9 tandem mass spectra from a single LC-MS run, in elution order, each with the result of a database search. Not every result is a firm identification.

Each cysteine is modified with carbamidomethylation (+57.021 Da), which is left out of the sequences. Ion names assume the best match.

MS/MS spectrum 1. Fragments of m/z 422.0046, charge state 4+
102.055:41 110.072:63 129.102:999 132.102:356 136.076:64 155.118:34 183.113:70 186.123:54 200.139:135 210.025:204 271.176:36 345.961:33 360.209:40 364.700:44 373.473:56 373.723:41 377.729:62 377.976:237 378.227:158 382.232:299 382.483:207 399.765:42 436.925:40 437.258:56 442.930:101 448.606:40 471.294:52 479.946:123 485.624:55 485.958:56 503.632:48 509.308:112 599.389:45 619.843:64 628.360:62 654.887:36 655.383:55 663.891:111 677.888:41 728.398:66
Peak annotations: y1 at 132.102, b2 at 200.139, b3 at 271.176, b8 2+ at 399.765, b13 2+ at 663.891, b13 3+ at 442.930, b2-NH3 at 183.113, b13-H2O 2+ at 654.887, b13-NH3 2+ at 655.383
Putative peptide: AKATGKLKPTSKDQVL (probable)
Modifications: none
Monoisotopic mass: 1683.9883 Da
Cleavages seen: 5 of 15
Protein: Cytoskeleton-associated protein 5 (CKAP5, Q14008)
Peptide ends: one end was not made by the enzyme
Order not fixed by the main ion series: A1-K2, T4-K8, P9-D13, Q14-V15

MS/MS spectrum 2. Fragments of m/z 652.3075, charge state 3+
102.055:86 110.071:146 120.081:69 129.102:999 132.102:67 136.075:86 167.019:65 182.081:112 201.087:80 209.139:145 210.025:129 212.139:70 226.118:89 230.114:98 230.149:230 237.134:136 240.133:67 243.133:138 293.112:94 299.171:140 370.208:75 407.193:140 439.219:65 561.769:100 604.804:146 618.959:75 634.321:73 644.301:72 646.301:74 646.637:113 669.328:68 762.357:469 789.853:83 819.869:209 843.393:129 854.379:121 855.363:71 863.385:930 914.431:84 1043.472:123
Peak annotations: y3 2+ at 226.118, y10 2+ at 604.804, y11 2+ at 669.328, y13 2+ at 762.357, y14 2+ at 819.869, y15 2+ at 863.385, b2 at 230.149, y15-H2O 2+ at 854.379, b2-H2O at 212.139, b3-H2O at 299.171, prec-H2O 3+ at 646.301, prec-NH3 3+ at 646.637, E immonium at 102.055, F immonium at 120.081
Putative peptide: TKSN[Deamidated]GEEPKMGGRMERF (probable)
Modifications: deamidation on N4
Monoisotopic mass: 1953.9037 Da
Cleavages seen: 6 of 16
Protein: Excitatory amino acid transporter 1 (SLC1A3, P43003)
Order not fixed by the main ion series: T1-K2, G5-E6, P8-M14, E15-F17

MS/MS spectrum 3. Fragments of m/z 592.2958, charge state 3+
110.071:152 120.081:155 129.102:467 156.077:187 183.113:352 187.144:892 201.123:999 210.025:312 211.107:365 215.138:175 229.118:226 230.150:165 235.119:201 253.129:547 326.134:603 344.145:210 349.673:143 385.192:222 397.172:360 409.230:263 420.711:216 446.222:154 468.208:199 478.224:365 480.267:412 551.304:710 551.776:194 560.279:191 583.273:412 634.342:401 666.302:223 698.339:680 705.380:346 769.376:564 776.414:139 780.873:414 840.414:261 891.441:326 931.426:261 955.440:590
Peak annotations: y11 2+ at 666.302, y13 2+ at 780.873, b2 at 215.138, a2 at 187.144, H immonium at 110.071, F immonium at 120.081
Putative peptide: TITKLEDSENHRNAF (unlikely)

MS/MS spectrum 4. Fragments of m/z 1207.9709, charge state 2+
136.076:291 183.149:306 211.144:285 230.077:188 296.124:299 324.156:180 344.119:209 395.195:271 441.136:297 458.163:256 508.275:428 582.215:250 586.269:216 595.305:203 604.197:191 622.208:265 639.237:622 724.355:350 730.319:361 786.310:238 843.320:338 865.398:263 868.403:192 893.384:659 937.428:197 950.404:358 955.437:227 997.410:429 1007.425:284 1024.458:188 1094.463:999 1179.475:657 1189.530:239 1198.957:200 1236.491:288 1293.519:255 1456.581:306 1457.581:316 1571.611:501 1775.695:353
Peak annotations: y2 at 296.124, y6 at 582.215, y7 at 639.237, y8 at 786.310, y9 at 843.320, b8 at 586.269, b10 at 730.319, b11 at 893.384, b12 at 950.404, b13 at 1007.425, b15 at 1179.475, b16 at 1236.491, b17 at 1293.519, b18 at 1456.581, b19 at 1571.611, b21 at 1775.695, y7-NH3 at 622.208, prec-NH3 2+ at 1198.957, GGD internal at 230.077, DGGN internal at 344.119, Y immonium at 136.076, b18 isotope at 1457.581
Putative peptide: GGGGGGSRGSYGGGDGGYN[Deamidated]GFGGDGGNY with an M+1 precursor (probable)
Modifications: deamidation on N19
Monoisotopic mass: 2412.9228 Da
Cleavages seen: 14 of 27
Protein: Heterogeneous nuclear ribonucleoprotein A3 (HNRNPA3, P51991)
Order not fixed by the main ion series: G1-R8, G9-S10, G14-D15, G23-G26, N27-Y28

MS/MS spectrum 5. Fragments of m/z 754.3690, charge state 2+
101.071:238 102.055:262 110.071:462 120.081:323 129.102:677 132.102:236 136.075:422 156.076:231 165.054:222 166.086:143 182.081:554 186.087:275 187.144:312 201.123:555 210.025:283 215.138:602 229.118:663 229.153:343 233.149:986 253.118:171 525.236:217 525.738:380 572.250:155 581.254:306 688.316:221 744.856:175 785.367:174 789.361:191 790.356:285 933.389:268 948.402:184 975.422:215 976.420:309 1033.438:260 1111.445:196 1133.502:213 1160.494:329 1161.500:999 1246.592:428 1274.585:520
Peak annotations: y1 at 132.102, y2 at 233.149, b2 at 229.118, b7 at 789.361, b9 at 975.422, b11 at 1160.494, y2-H2O at 215.138, b11-NH3 2+ at 572.250, a2 at 201.123, prec-NH3 2+ at 744.856, Q immonium at 101.071, E immonium at 102.055, b9 isotope at 976.420, b11 isotope at 1161.500
Putative peptide: VEASRMDGEGQLTL with an M+2 precursor (probable); else VEASRMDGEGQ[Deamidated]LTL with an M+1 precursor (unlikely)
Deamidation and a 13C precursor both add about 1 Da.
Modifications: none
Monoisotopic mass: 1504.7192 Da
Cleavages seen: 6 of 13
Protein: Lon protease homolog 2, peroxisomal (LONP2, Q86WA8)
Order not fixed by the main ion series: V1-E2, A3-D7, G8-E9, G10-Q11

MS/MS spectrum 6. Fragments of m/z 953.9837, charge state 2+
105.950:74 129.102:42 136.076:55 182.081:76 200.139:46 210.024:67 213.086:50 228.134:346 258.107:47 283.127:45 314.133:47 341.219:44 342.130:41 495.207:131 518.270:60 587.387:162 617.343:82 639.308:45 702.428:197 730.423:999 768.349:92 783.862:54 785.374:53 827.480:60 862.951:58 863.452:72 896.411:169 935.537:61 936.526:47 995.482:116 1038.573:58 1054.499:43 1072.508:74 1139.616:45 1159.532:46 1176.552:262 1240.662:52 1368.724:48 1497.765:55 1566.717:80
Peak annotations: y1 at 182.081, y10 at 1176.552, b4 at 518.270, b5 at 617.343, b6 at 730.423, b7 at 827.480, b9 at 1038.573, b10 at 1139.616, b11 at 1240.662, b12 at 1368.724, b13 at 1497.765, b15 2+ at 862.951, y10-NH3 at 1159.532, a6 at 702.428, QV-CO internal at 200.139, QV internal at 228.134, QE internal at 258.107, PPNTTQ internal at 639.308, Y immonium at 136.076, b15 2+ isotope at 863.452
Putative peptide: VFDRVLPPNTTQEQVY with an M+1 precursor (probable)
Modifications: none
Monoisotopic mass: 1904.9632 Da
Cleavages seen: 10 of 15
Protein: Kinesin heavy chain isoform 5C (KIF5C, O60282)
Order not fixed by the main ion series: V1-R4, P8-N9, Q14-V15

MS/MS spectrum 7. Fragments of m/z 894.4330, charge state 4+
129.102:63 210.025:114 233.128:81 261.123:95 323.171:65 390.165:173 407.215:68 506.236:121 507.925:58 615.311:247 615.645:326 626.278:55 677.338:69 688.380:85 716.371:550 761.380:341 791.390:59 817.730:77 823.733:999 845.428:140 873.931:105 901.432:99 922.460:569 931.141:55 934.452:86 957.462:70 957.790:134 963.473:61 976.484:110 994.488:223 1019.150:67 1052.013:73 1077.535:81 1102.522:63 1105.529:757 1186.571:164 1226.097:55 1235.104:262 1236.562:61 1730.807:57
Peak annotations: y13 2+ at 677.338, y15 2+ at 761.380, y15 3+ at 507.925, y17 2+ at 845.428, y18 2+ at 873.931, y19 2+ at 922.460, y19 3+ at 615.311, y21 2+ at 994.488, y22 2+ at 1052.013, y23 2+ at 1102.522, y25 2+ at 1186.571, y25 3+ at 791.390, y26 2+ at 1235.104, y26 3+ at 823.733, b4 at 506.236, b6 at 716.371, b7 2+ at 407.215, b8 at 976.484, b9 at 1105.529, b16 at 1730.807, y20-NH3 2+ at 957.462, y26-H2O 2+ at 1226.097, a6 at 688.380, a9 at 1077.535, YP-CO internal at 233.128, YP internal at 261.123, PGPA internal at 323.171, PYE internal at 390.165, y19 3+ isotope at 615.645
Putative peptide: REGYPLPYEPPATDGSPGPAPAPTPGPGAGRRDSW with an M+1 precursor (probable)
Modifications: none
Monoisotopic mass: 3572.7073 Da
Cleavages seen: 14 of 34
Protein: Disks large-associated protein 3 (DLGAP3, O95886)
Order not fixed by the main ion series: R1-Y4, P5-L6, P11-A12, G15-S16, P19-A20, P21-A22, P23-W35

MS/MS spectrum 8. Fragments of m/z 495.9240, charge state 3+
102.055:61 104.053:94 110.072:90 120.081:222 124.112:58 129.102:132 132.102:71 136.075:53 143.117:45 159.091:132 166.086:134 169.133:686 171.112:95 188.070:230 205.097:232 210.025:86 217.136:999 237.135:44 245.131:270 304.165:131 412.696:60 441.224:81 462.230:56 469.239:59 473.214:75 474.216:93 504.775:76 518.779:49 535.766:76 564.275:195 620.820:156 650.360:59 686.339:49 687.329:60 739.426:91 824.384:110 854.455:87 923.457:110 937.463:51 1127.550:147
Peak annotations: y1 at 205.097, y2 at 304.165, y3 at 441.224, y6 at 739.426, y7 at 854.455, y9 2+ at 535.766, y10 at 1127.550, y10 2+ at 564.275, y11 2+ at 620.820, y12 2+ at 686.339, b2 at 245.131, a2 at 217.136, IG-CO internal at 143.117, IG internal at 171.112, HV internal at 237.135, E immonium at 102.055, M immonium at 104.053, H immonium at 110.072, W immonium at 159.091
Putative peptide: IMIGSEDGKIHVW with an M+1 precursor (confident)
Modifications: none
Monoisotopic mass: 1483.7493 Da
Cleavages seen: 9 of 12
Protein: WD repeat-containing protein 82 (WDR82, Q6UXN9)
Order not fixed by the main ion series: S5-E6, G8-I10

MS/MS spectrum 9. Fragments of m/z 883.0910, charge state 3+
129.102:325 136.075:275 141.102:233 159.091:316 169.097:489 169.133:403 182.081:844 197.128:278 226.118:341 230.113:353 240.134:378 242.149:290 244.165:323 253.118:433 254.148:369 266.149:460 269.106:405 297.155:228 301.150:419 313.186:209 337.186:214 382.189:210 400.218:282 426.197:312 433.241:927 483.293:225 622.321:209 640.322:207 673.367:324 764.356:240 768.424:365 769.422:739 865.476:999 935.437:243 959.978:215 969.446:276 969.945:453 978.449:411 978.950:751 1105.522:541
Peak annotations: y1 at 182.081, y2 at 253.118, b2 at 269.106, b3 at 382.189, b14 2+ at 764.356, b17 2+ at 935.437, b18 2+ at 978.950, b21 2+ at 1105.522, b18-H2O 2+ at 969.945, GLA internal at 242.149, PVG internal at 254.148, GLAA internal at 313.186, Y immonium at 136.075
Putative peptide: MHIQ[Deamidated]CTKPDTVGSALNDSPVGLAAY with an M+1 precursor (possible); else MHIQCTKPDTVGSALN[Deamidated]DSPVGLAAY with an M+1 precursor (possible)
Protein: Epoxide hydrolase 1 (EPHX1, P07099)

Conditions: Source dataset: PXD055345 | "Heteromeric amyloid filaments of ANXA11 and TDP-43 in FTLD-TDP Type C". Species of origin: Homo sapiens. Recorded for this sample: material: prefrontal cortex, sarkosyl-insoluble filament extract; clinical group: FTLD-TDP type C; extract: sarkosyl-insoluble, chymotrypsin digest; fraction: 1. The protease used was chymotrypsin. Recorded with HCD fragmentation (instrument: Q Exactive Plus).